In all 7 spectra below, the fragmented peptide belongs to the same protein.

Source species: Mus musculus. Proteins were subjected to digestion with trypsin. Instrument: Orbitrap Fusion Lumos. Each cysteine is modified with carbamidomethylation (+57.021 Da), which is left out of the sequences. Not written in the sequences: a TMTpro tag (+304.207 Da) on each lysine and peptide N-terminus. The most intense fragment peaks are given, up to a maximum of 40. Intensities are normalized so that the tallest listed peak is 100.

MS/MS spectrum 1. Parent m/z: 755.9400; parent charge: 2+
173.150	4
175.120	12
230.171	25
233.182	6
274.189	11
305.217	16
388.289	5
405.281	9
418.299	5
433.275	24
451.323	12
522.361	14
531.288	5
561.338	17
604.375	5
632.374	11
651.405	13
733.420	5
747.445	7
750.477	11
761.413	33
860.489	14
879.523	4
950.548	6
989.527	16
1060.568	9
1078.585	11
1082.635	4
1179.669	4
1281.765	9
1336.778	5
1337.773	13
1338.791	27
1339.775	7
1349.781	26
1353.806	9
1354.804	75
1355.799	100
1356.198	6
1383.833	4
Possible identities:
1. QQAEVEAK | very high, 99%
Assignments: {"y_1 +K": 451.323, "y_2 +A": 522.361, "y_3 +E": 651.405, "y_4 +V": 750.477, "y_5 +E": 879.523, "y_6 +A": 950.548, "b_1 +Q": 433.275, "b_2 +Q": 561.338, "b_3 +A": 632.374, "b_4 +E": 761.413, "b_5 +V": 860.489, "b_6 +E": 989.527, "b_7 +A": 1060.568, "y_7-NH3²⁺": 531.288, "a_1": 405.281, "a_3": 604.375, "a_4": 733.420, "parent-NH3²⁺": 747.445, "whole tag": 305.217}

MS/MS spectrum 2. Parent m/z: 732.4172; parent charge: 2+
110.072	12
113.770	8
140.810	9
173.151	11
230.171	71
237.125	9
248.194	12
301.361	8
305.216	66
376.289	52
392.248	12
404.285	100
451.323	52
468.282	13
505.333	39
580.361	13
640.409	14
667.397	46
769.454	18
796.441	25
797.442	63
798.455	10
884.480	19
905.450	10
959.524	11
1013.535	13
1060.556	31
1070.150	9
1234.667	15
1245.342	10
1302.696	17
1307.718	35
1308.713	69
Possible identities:
1. VTYESEK | very high, 99%
Assignments: {"y_1 +K": 451.323, "y_2 +E": 580.361, "y_3 +S": 667.397, "y_4 +E": 796.441, "y_6 +TY": 1060.556, "b_1 +V": 404.285, "b_2 +T": 505.333, "b_4 +YE": 797.442, "b_5 +S": 884.480, "a_1": 376.289, "a_3": 640.409, "whole tag": 305.216}

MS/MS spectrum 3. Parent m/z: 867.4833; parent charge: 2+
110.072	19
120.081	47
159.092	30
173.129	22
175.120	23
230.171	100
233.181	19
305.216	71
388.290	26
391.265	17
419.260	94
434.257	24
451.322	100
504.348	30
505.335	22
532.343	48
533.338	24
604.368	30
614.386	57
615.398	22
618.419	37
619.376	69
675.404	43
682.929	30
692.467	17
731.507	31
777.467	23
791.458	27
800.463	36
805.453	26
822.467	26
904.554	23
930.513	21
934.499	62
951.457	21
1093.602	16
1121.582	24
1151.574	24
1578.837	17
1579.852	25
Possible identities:
1. NLSWEWYK | very high, 99%
Assignments: {"y_1 +K": 451.322, "y_2 +Y": 614.386, "y_3 +W": 800.463, "b_1 +N": 419.260, "b_2 +L": 532.343, "b_3 +S": 619.376, "b_4 +W": 805.453, "b_5 +E": 934.499, "a_1": 391.265, "a_2": 504.348, "imm. W": 159.092, "whole tag": 305.216}
Another precursor seems to contribute: EVAAFPLPFVKPENK, charge 3, m/z 866.86; its peaks: b_3 604.368, b_4 675.404, y_4 791.458, b_5 822.467

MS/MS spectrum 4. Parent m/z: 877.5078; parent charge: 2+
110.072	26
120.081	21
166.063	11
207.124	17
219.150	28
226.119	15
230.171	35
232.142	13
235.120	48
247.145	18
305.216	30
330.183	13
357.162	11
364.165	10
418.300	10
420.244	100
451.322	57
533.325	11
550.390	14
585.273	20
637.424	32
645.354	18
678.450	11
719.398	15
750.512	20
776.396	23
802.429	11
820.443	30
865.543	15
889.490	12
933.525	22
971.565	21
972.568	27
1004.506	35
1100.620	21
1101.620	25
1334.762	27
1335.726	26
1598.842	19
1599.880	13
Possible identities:
1. DPQMIDISVK | very high, 99%
Assignments: {"y_1 +K": 451.322, "y_2 +V": 550.390, "y_3 +S": 637.424, "y_4 +I": 750.512, "y_5 +D": 865.543, "y_9": 1334.762, "b_1 +D": 420.244, "b_3 +PQ": 645.354, "b_4 +M": 776.396, "b_5 +I": 889.490, "b_6 +D": 1004.506, "internal PQM": 357.162, "internal PQMID": 585.273, "whole tag": 305.216}
Another precursor seems to contribute: LDGETIPHFPANQEVLNK, charge 3, m/z 877.49; its peaks: b_2 533.325, y_3 678.450, b_4 719.398, b_5 820.443, b_6 933.525

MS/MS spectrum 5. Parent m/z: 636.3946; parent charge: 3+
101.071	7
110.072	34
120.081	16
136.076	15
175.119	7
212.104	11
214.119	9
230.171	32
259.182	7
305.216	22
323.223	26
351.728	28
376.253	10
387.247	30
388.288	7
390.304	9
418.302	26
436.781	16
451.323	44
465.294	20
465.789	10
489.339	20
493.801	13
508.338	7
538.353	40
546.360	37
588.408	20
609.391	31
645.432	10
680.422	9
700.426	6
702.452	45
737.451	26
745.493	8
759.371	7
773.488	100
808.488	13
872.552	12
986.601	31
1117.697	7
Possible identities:
1. ALVGGAVGGLAGAASK | very high, 99%
Assignments: {"y_1 +K": 451.323, "y_2 +S": 538.353, "y_3 +A": 609.391, "y_4 +A": 680.422, "y_5 +G": 737.451, "y_6 +A": 808.488, "b_1 +A": 376.253, "b_2 +L": 489.339, "b_3 +V": 588.408, "b_4 +G": 645.432, "b_5 +G": 702.452, "b_6 +A": 773.488, "b_7 +V": 872.552, "b_9 +GG": 986.601, "a_6": 745.493, "internal VGG": 214.119, "whole tag": 305.216}

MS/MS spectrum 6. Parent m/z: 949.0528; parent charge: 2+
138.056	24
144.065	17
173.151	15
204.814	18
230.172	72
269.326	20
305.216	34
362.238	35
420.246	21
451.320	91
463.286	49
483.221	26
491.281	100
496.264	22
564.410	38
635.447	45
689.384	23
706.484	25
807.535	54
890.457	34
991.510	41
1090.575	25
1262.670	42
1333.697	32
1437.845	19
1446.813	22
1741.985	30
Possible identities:
1. GEPTSNTVTAAIK | very high, 99%
Assignments: {"y_1 +K": 451.320, "y_2 +I": 564.410, "y_3 +A": 635.447, "y_4 +A": 706.484, "y_5 +T": 807.535, "b_1 +G": 362.238, "b_2 +E": 491.281, "b_4 +PT": 689.384, "b_6 +SN": 890.457, "b_7 +T": 991.510, "b_8 +V": 1090.575, "b_10 +TA": 1262.670, "b_11 +A": 1333.697, "a_2": 463.286, "whole tag": 305.216}

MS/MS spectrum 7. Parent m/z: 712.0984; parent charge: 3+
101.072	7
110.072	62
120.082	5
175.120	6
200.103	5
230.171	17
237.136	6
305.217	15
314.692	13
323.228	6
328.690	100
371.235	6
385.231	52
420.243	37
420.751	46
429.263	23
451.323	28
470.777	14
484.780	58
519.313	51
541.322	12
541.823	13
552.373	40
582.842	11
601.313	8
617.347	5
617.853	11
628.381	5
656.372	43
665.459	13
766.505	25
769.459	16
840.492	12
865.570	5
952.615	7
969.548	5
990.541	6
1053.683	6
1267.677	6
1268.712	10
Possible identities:
1. DVHLAQLTSVTLTK | very high, 99%
Assignments: {"y_1 +K": 451.323, "y_2 +T": 552.373, "y_3 +L": 665.459, "y_4 +T": 766.505, "y_5 +V": 865.570, "y_6 +S": 952.615, "b_1 +D": 420.243, "b_2 +V": 519.313, "b_3 +H": 656.372, "b_3²⁺": 328.690, "b_4 +L": 769.459, "b_4²⁺": 385.231, "b_5 +A": 840.492, "b_5²⁺": 420.751, "b_6²⁺ +Q": 484.780, "b_7²⁺ +L": 541.322, "b_8-H2O²⁺": 582.842, "a_3": 628.381, "internal AQ": 200.103, "internal VH": 237.136, "imm. Q": 101.072, "imm. H": 110.072, "whole tag": 305.217, "b_7²⁺+i": 541.823}

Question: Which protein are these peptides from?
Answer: Intermembrane lipid transfer protein VPS13A (Vps13a, Q5H8C4).